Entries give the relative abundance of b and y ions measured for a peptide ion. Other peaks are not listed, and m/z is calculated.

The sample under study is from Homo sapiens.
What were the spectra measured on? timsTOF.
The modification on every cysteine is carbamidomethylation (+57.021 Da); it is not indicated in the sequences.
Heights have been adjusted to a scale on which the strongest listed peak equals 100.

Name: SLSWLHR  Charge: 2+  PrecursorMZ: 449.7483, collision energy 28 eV
{201.123, 14%} b2; {288.155, 14%} b3; {312.178, 29%} y2; {425.262, 75%} y3;
{587.319, 8%} b5; {611.341, 53%} y4; {698.373, 100%} y5; {724.378, 2%} b6;
{811.457, 15%} y6

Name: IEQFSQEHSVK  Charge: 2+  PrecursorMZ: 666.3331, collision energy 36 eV
{333.213, 75%} y3; {371.193, 100%} b3; {470.272, 83%} y4; {518.261, 49%} b4;
{599.315, 26%} y5; {605.293, 25%} b5; {727.373, 76%} y6; {814.405, 64%} y7;
{961.474, 8%} y8; {1089.532, 37%} y9; {1218.575, 46%} y10

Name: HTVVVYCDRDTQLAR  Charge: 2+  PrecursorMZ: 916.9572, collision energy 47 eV
{437.251, 66%} b4; {536.319, 55%} b5; {588.346, 100%} y5; {859.474, 42%} y7;
{974.440, 69%} b8; {1245.568, 37%} b10

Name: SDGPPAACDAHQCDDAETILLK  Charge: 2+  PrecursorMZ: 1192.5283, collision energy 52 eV
{260.197, 65%} y2; {357.140, 95%} b4; {373.281, 82%} y3; {587.413, 52%} y5;
{596.267, 61%} b7; {787.492, 62%} y7; {942.362, 100%} b10; {1079.421, 46%} b11;
{1442.694, 12%} y12; {1482.537, 60%} b14

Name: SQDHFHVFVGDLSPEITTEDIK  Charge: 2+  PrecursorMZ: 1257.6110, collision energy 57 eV
{375.224, 82%} y3; {468.184, 64%} b4; {706.362, 20%} y6; {851.379, 100%} b7;
{948.488, 35%} y8; {1045.541, 11%} y9; {1097.516, 25%} b9; {1132.573, 75%} y10;
{1269.565, 75%} b11; {1417.706, 93%} y13

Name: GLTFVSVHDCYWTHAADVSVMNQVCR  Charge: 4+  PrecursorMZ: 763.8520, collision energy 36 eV
{272.160, 69%} b3; {335.150, 73%} y2; {562.277, 93%} y4; {676.320, 100%} y5;
{807.360, 56%} y6; {923.422, 73%} b16++; {980.936, 56%} b17++; {1030.470, 10%} b18++;
{1278.593, 28%} y11; {1279.578, 62%} b11

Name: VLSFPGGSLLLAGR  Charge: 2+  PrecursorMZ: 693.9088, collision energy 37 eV
{300.192, 29%} b3; {416.262, 41%} y4; {447.260, 72%} b4; {642.430, 23%} y6;
{729.462, 61%} y7; {786.483, 100%} y8; {843.505, 46%} y9; {940.557, 77%} y10;
{1174.658, 46%} y12; {1287.742, 14%} y13

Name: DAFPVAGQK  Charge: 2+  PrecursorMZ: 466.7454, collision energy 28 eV
{332.193, 24%} y3; {403.230, 27%} y4; {502.298, 49%} y5; {530.261, 37%} b5;
{599.351, 100%} y6; {601.298, 32%} b6; {746.420, 27%} y7; {786.378, 19%} b8

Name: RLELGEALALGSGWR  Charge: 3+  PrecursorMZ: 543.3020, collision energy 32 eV
{361.198, 41%} y2; {385.214, 34%} b7++; {399.235, 19%} b3; {418.220, 27%} y3;
{505.252, 17%} y4; {512.319, 36%} b4; {562.273, 78%} y5; {562.327, 14%} b11++;
{569.341, 28%} b5; {675.357, 100%} y6; {698.383, 55%} b6; {746.394, 58%} y7;
{769.420, 24%} b7; {882.504, 55%} b8; {930.516, 20%} y9; {953.541, 17%} b9

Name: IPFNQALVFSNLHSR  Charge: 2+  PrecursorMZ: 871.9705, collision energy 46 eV
{358.213, 36%} b3; {399.210, 9%} y3; {472.255, 43%} b4; {512.294, 21%} y4;
{600.314, 20%} b5; {626.337, 19%} y5; {671.351, 24%} b6; {713.369, 36%} y6;
{784.435, 25%} b7; {860.437, 100%} y7; {883.504, 26%} b8; {959.506, 57%} y8;
{1072.590, 15%} y9; {1143.627, 21%} y10; {1271.686, 12%} y11; {1385.728, 3%} y12;
{1481.790, 3%} b13

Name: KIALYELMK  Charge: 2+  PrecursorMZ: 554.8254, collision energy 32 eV
{278.153, 63%} y2; {391.237, 100%} y3; {426.307, 91%} b4; {520.280, 60%} y4;
{589.371, 76%} b5; {683.343, 73%} y5; {718.413, 82%} b6; {796.427, 94%} y6;
{831.497, 100%} b7; {867.464, 96%} y7; {962.538, 78%} b8; {980.549, 67%} y8

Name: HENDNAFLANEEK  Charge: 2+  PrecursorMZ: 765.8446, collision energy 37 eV
{276.155, 62%} y2; {496.179, 45%} b4; {519.241, 70%} y4; {590.278, 60%} y5;
{610.222, 54%} b5; {681.259, 56%} b6; {703.362, 11%} y6; {850.430, 39%} y7;
{941.411, 100%} b8; {1035.510, 33%} y9; {1264.580, 52%} y11

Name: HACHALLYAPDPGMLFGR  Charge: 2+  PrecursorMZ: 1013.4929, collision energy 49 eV
{209.103, 45%} b2; {369.134, 100%} b3; {577.230, 17%} b5; {680.355, 60%} y6;
{690.314, 48%} b6; {777.408, 69%} y7; {803.398, 17%} b7; {966.461, 74%} b8;
{989.487, 63%} y9; {1037.499, 17%} b9; {1060.524, 48%} y10; {1223.588, 51%} y11;
{1249.578, 50%} b11; {1336.672, 51%} y12